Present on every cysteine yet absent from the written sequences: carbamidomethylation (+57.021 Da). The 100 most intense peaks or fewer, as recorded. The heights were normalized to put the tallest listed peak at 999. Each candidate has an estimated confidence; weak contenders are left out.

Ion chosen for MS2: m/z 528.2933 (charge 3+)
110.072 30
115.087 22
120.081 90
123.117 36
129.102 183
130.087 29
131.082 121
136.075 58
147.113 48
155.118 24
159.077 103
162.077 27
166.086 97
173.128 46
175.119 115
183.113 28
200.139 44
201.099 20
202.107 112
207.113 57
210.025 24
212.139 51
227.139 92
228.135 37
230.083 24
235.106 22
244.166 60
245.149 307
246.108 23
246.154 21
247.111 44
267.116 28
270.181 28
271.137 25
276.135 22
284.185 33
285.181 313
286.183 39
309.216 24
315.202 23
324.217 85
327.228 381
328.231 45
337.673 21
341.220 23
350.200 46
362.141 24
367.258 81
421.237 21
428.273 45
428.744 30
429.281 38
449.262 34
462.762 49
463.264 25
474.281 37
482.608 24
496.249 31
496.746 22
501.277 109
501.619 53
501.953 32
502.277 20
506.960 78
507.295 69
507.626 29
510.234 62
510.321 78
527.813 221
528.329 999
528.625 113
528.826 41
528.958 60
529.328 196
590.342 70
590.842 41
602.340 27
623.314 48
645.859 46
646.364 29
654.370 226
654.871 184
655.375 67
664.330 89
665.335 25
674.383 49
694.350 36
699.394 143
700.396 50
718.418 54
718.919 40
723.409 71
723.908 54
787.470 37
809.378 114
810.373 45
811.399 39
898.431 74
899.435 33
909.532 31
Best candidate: M[+15.9949]KQNRPIPQWIR
Confidence in the match: very high, 99%
Modifications: oxidation on M1
Theoretical neutral mass: 1581.8562 Da
Intensity explained: 20%
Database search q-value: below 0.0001
Protein's organism: Ectocarpus siliculosus
Observed mass: 1581.858 Da
What each peak is:
y1	175.12
y3	474.28
y4	602.34
y5	699.39
y5(2+)	350.20
y7	909.53
y9(2+)	590.34
y10(2+)	654.37
y11(2+)	718.42
b2	276.14
b5(2+)	337.67
y10-17(2+)	645.86
b2-64	212.14
prec-64(3+)	506.96
prec-64(3+) M+1	507.30
prec-64(3+) M+2	507.63
y9(2+) M+1	590.84
y10-17(2+) M+1	646.36
y10(2+) M+1	654.87
y10(2+) M+2	655.38
y5 M+1	700.40
y11(2+) M+1	718.92

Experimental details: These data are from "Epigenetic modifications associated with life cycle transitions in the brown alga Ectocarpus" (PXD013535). organism=Ectocarpus siliculosus. Experimental condition: strain: Ec32; material: histones from isolated nuclei; extract: acid-extracted histones, SDS-PAGE gel band, protease digest. The peptides result from digestion with trypsin. Peptides were fragmented with HCD and the spectra were recorded on Q Exactive HF-X.